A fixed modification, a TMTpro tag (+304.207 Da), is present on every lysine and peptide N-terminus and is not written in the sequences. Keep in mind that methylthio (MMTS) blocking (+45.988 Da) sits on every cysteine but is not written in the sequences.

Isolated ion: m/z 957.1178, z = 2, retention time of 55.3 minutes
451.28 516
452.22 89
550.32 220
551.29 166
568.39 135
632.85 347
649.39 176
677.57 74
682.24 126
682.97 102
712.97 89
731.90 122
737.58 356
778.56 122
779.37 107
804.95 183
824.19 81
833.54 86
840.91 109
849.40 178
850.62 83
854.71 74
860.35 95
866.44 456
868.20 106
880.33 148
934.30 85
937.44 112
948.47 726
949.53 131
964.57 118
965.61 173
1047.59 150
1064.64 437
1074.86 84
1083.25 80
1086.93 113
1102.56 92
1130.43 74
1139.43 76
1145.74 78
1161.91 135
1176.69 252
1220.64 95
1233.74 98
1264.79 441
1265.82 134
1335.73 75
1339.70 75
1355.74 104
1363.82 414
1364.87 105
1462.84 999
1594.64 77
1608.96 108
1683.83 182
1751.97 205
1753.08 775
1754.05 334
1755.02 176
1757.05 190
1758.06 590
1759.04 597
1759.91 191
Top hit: KEVVAEVVK
P(correct): 99%
Chemical formula: C69[13C]21H156N14[15N]6O23 | Calculated monoisotopic mass: 1912.2179 Da | Cleavages seen: 8 of 8 | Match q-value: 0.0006 | Taxon: Homo sapiens | Measured neutral mass: 1912.221 Da
Ion assignments: {"451.28": "y1", "550.32": "y2", "649.39": "y3", "778.56": "y4", "1047.59": "y7", "1176.69": "y8", "737.58": "b1", "866.44": "b2", "965.61": "b3", "1064.64": "b4", "568.39": "b5^2", "1264.79": "b6", "632.85": "b6^2", "1363.82": "b7", "1462.84": "b8", "731.90": "b8^2", "937.44": "a3", "1335.73": "a7", "849.40": "y5 or b2-NH3", "452.22": "y1 iso1", "1265.82": "b6 iso1", "1364.87": "b7 iso1"}

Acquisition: Species of origin: Homo sapiens. Sample details: strain: neuroblastoma cell line expressing inducible ALK-BirA*; material: cells; extract: streptavidin pull-down of biotinylated proteins. Digestion protease: trypsin. Data were collected with CID fragmentation on Orbitrap Fusion Lumos. Low-resolution MS/MS; allow 0.5 m/z on fragment masses.